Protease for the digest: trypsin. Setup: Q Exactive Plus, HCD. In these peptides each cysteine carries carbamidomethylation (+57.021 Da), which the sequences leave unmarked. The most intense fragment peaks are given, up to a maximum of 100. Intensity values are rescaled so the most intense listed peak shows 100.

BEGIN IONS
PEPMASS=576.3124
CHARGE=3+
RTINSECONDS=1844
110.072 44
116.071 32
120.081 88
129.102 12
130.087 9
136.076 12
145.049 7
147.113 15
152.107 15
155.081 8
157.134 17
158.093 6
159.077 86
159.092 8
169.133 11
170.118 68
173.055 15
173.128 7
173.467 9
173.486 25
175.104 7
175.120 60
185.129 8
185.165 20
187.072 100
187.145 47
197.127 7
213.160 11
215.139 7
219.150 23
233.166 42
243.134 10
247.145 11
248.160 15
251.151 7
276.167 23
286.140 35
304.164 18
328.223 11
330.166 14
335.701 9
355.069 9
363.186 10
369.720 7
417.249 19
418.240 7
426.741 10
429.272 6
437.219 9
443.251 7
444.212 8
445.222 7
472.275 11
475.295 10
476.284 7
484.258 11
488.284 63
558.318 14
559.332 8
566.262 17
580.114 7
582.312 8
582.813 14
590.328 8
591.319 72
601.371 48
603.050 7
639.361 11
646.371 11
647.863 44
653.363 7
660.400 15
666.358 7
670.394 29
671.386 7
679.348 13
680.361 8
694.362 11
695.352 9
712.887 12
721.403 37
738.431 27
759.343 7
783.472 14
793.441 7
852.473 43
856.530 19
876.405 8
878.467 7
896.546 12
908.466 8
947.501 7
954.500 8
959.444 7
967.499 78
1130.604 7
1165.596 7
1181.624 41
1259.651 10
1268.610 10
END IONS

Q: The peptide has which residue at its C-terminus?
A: R, arginine.

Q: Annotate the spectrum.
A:
m/z 175.120: y1 +R
m/z 304.164: y2 +E
m/z 417.249: y3 +I
m/z 488.284: y4 +A
m/z 601.371: y5 +L
m/z 738.431: y6 +H
m/z 369.720: y6 2+
m/z 852.473: y7 +N
m/z 426.741: y7 2+
m/z 967.499: y8 +D
m/z 484.258: y8 2+
m/z 1181.624: y9 +K[+86.0368]
m/z 591.319: y9 2+
m/z 647.863: y10 2+ +L
m/z 721.403: y11 2+ +F
m/z 187.072: b2 +DA
m/z 286.140: b3 +V
m/z 158.093: y1-NH3
m/z 582.312: y9-H2O 2+
m/z 582.813: y9-NH3 2+
m/z 712.887: y11-NH3 2+
m/z 159.077: a2
m/z 157.134: LA-CO internal
m/z 185.129: LA internal
m/z 215.139: IE-CO internal
m/z 219.150: VF-CO internal
m/z 243.134: IE internal
m/z 247.145: VF internal
m/z 251.151: HL internal
m/z 328.223: LK[+86.0368] internal
m/z 330.166: K[+86.0368]D internal
m/z 443.251: LK[+86.0368]D internal
m/z 444.212: K[+86.0368]DN internal
m/z 475.295: FLK[+86.0368] internal
m/z 110.072: immonium H
m/z 120.081: immonium F

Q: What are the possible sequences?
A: DAVFLK[+86.0368]DNHLAIER (probable)

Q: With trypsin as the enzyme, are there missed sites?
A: Zero.

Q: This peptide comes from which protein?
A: Band 4.1-like protein 1 (Epb41l1, Q9Z2H5), residues 590 to 603.

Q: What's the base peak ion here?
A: m/z: 187.072 | Ion: b2 | Description: the first 2 residues (DA), charge 1+

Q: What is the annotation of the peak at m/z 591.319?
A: Ion y9 2+ is the peak at m/z 591.319: the last 9 residues (KDNHLAIER), charge 2+.